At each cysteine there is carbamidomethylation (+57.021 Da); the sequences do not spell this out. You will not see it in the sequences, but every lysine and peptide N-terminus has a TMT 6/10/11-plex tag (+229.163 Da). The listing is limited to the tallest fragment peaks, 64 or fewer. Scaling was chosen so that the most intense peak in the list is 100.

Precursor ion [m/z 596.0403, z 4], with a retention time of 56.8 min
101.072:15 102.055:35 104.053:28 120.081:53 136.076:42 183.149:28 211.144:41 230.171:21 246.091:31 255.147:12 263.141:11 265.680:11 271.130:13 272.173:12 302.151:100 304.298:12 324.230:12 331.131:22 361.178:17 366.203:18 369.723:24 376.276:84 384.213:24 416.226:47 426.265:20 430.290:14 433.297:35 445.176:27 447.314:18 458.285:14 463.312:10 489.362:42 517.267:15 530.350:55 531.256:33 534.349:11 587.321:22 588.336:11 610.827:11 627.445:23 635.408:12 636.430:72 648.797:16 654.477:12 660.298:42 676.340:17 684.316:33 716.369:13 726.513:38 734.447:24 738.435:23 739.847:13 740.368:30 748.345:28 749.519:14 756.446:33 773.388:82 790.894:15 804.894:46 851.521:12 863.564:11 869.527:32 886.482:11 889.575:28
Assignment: DLEEGIQALMQELEDGSPR + a sodium ion in place of a proton (+21.982 Da) (site open)
Confidence in the match: 90%
Runners-up: -
Source protein: Somatotropin (Gh1, P01244) | Organism: Rattus norvegicus
Explained peaks: Imm-Q (101.072), Imm-E (102.055), Imm-M (104.053), whole tag (230.171), y2-NH3 (255.147), y2 (272.173), y4 (416.226), a2 (430.290), b2 (458.285), y5 (531.256), b3 (587.321), y11(2+) (648.797), y6 (660.298), y12(2+) (684.316), b4 (716.369), y13(2+) (748.345), b5 (773.388), y14(2+) (804.894), b6 (886.482)

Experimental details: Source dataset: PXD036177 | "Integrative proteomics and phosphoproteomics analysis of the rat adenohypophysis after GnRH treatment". The origin of the sample is Rattus norvegicus. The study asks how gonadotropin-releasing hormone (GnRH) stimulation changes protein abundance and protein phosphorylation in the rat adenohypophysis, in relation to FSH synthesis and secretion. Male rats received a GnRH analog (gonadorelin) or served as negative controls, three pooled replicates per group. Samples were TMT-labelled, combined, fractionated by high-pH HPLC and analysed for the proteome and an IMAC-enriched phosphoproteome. Experimental condition: material: adenohypophysis; multiplexed conditions: negative control and GnRH (gonadorelin) treated. Protease for the digest: trypsin. Instrument: Q Exactive HF; fragmentation: HCD.